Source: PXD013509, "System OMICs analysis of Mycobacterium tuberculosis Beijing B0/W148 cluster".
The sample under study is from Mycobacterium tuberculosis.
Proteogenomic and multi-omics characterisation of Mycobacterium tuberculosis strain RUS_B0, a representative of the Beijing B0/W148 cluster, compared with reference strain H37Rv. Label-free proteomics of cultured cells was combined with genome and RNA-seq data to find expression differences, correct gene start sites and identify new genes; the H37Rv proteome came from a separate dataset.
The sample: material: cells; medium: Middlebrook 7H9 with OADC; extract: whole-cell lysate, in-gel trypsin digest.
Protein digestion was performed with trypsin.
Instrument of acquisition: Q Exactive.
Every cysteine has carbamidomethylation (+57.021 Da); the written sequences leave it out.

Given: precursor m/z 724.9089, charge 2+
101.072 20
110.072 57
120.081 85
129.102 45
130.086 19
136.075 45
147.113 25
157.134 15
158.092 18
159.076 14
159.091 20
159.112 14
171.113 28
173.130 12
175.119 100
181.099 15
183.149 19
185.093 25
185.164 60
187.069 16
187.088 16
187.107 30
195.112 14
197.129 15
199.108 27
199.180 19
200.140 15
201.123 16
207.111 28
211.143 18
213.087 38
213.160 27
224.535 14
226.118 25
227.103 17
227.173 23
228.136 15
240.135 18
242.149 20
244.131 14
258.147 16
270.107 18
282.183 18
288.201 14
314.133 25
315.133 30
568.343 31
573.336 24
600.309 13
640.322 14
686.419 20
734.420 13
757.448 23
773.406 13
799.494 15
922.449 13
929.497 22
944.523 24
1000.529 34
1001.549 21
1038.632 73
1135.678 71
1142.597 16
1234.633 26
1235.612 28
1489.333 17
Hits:
  DPTPPAALLGLVER 99%
Modified residues: none
Intensity explained: 27%
Cleavages seen: 7 of 13
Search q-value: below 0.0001
Neutral mass: 1447.803 Da
Peak labels:
158.092: y1-NH3
175.119: y1
185.093: a2
213.087: b2
240.135: internal-PAA
314.133: b3
568.343: y11^2
573.336: y5
686.419: y6
799.494: y7
1038.632: y10
1135.678: y11